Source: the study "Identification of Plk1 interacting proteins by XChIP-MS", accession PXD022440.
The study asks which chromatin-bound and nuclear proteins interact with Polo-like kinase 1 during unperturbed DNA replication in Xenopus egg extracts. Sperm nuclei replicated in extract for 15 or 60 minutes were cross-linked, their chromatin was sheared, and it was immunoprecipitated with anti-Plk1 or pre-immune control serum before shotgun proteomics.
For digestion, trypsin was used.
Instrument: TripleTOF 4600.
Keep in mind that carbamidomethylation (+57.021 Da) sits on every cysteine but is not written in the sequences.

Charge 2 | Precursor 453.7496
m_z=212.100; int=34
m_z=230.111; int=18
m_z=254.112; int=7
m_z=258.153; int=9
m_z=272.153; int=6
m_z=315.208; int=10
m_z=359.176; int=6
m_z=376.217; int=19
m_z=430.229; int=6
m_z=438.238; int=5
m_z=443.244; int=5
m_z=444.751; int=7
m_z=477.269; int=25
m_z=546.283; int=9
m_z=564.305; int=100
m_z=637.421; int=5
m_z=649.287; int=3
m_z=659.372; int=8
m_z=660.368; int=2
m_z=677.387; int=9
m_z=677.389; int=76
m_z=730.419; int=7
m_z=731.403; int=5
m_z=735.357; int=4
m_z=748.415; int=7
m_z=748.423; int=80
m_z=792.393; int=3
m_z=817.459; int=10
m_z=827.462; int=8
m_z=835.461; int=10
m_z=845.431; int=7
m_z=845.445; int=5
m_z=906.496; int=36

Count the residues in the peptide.
Residue count: 9.

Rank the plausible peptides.
ASALSTTQK
Confidence in the match: almost certain, 99%

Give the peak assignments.
b3-H2O	212.100
b3	230.111
y3	376.217
b5	430.229
precursor-H2O++	444.751
y4	477.269
y5-H2O	546.283
y5	564.305
y6-H2O	659.372
y6-NH3	660.368
y6	677.387
y7-H2O	730.419
y7-NH3	731.403
y7	748.423
y8-H2O	817.459
y8	835.461
precursor	906.496

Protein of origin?
Nucleophosmin (npm1, P07222), residues 210 to 218 (other genes whose proteins hold it: 2).

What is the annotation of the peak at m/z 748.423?
m/z 748.423 represents y7, namely the last 7 residues (ALSTTQK), charge 1+.

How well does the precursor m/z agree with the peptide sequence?
Theoretical m/z = 453.7482, thus error = +3.1 ppm.

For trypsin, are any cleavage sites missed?
Zero.